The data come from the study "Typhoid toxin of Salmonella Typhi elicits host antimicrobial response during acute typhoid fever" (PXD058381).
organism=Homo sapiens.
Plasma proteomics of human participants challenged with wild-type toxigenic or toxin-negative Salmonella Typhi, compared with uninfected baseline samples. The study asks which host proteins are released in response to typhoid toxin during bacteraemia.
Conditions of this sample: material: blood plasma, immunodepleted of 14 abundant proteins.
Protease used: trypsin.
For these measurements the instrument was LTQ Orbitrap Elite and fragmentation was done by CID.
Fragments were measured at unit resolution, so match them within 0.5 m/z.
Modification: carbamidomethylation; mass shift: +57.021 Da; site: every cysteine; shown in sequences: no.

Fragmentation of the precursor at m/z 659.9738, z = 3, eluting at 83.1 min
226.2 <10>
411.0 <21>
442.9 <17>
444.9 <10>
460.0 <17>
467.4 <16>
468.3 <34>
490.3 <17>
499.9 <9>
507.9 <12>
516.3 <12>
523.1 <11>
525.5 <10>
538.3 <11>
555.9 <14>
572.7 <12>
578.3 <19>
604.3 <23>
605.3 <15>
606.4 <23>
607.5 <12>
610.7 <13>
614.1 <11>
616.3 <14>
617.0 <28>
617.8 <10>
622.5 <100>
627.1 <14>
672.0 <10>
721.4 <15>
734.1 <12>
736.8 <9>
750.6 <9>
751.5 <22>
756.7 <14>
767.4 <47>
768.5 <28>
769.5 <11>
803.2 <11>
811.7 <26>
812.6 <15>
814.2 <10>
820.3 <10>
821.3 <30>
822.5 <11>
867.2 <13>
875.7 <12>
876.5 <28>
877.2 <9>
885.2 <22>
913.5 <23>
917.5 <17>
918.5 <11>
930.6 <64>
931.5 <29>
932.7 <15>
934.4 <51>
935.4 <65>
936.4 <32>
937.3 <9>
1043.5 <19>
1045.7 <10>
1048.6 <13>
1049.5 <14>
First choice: unknown
Observed mass: 1976.900 Da